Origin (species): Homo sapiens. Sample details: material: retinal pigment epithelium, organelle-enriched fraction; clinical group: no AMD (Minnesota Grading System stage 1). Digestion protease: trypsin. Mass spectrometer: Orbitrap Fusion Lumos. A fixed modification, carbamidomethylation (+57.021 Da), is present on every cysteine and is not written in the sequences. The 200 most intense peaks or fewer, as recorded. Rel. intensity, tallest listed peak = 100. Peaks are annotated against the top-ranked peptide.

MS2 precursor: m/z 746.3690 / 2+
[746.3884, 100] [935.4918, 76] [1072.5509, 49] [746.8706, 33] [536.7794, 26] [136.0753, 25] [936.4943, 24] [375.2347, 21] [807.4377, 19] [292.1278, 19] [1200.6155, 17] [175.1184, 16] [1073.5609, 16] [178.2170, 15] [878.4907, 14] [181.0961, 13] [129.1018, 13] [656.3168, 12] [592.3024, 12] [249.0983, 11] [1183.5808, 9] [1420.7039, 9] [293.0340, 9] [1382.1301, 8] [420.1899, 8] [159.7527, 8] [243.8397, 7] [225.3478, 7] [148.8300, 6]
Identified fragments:
175.1184  y1 +R
375.2347  y3 +VT
807.4377  y7
935.4918  y9 +GA
1072.5509  y10 +H
536.7794  y10++
1200.6155  y11 +Q
292.1278  b2 +YQ
420.1899  b3 +Q
1183.5808  y11-NH3
136.0753  imm(Y)
936.4943  y9 iso1
1073.5609  y10 iso1
Possible sequences:
* YQQHGAGLFDVTR: almost certain
PTMs: none; Calculated mass: 1490.7266 Da; Share of listed intensity explained: 54%; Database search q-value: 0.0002; Taxon: Homo sapiens; Termini: one end was not made by the enzyme; Order taken from the database: Y1-Q2, G5-A6, G7-D10, V11-T12